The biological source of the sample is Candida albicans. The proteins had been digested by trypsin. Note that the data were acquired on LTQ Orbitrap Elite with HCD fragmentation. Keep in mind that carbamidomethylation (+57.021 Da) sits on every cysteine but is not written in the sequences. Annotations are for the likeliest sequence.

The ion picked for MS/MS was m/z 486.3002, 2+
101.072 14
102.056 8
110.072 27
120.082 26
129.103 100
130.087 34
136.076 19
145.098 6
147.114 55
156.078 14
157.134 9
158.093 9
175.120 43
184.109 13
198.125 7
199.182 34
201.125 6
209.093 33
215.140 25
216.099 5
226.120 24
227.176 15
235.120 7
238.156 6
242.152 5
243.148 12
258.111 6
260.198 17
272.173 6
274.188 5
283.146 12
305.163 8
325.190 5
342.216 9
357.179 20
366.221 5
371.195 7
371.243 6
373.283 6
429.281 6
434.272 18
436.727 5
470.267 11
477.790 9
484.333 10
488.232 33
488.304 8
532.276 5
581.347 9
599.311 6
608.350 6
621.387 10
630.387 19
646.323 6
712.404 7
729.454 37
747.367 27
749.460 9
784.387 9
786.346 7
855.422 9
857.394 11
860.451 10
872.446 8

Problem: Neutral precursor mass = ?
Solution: 970.586 Da. Working: subtract the proton mass 1.00728 from the m/z, then multiply by 2.

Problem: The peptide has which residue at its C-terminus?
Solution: The residue is lysine (K).

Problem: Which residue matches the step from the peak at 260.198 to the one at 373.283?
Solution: The interval measures 113.085 and matches leucine or isoleucine (L/I), residue mass 113.084.

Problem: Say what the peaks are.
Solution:
147.114: y1
260.198: y2
373.283: y3
630.387: y5
729.454: y6
429.281: y7++
243.148: b2
342.216: b3
712.404: b6
129.103: y1-H2O
130.087: y1-NH3
226.120: b2-NH3
325.190: b3-NH3
477.790: parent-NH3++
357.179: internal VEQ
371.195: internal EQL
470.267: internal VEQL
101.072: imm. Q
102.056: imm. E

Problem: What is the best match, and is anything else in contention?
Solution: NKVEQLIK (98%)